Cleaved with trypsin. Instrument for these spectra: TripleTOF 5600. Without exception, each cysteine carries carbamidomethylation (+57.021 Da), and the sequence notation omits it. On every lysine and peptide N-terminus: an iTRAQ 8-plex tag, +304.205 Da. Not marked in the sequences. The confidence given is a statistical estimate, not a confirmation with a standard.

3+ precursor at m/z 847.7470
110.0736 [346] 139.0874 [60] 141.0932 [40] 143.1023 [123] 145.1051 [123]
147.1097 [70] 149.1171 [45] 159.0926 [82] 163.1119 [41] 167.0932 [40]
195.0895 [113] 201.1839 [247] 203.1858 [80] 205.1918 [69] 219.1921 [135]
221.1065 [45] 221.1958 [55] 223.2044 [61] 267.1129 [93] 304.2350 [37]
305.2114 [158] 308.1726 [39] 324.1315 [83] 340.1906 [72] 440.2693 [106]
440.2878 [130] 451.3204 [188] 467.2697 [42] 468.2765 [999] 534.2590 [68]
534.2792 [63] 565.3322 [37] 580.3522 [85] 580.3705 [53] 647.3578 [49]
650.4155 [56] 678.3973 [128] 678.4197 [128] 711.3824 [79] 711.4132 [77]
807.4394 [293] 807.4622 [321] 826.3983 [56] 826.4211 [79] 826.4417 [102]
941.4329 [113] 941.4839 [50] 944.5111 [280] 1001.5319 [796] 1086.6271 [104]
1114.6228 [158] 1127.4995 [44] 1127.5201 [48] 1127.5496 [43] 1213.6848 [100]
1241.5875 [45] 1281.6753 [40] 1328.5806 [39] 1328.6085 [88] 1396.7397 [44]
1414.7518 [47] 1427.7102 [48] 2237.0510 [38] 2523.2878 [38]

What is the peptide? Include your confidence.
YPIEHGIVSNWDDMEK (prob. 0.99)

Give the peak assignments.
110.0736 = imm(H), 159.0926 = imm(W), 167.0932 = internal HG-CO, 195.0895 = internal HG, 267.1129 = internal EH, 305.2114 = intact tag, 308.1726 = internal HGI, 324.1315 = internal EHG, 340.1906 = internal PIE, 440.2878 = a(1), 451.3204 = y(1), 468.2765 = b(1), 534.2590 = internal PIEHG, 565.3322 = b(2), 580.3522 = y(2), 647.3578 = internal PIEHGI, 650.4155 = a(3), 678.4197 = b(3), 711.4132 = y(3), 807.4622 = b(4), 826.4211 = y(4), 941.4329 = y(5), 944.5111 = b(5), 1001.5319 = b(6), 1086.6271 = a(7), 1114.6228 = b(7), 1127.5201 = y(6), 1213.6848 = b(8), 1241.5875 = y(7), 1328.6085 = y(8), 1396.7397 = b(10)-H2O, 1414.7518 = b(10), 1427.7102 = y(9)

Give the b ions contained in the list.
b1, b2, b3, b4, b5, b6, b7, b8 and b10.

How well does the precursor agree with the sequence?
The computed m/z is 847.7683; the error is therefore -25.1 ppm.

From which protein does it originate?
Actin (Ahy_A10g048551, A0A445B5F8), residues 71 to 86 (other genes whose proteins hold it: 11).

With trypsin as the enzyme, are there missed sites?
No.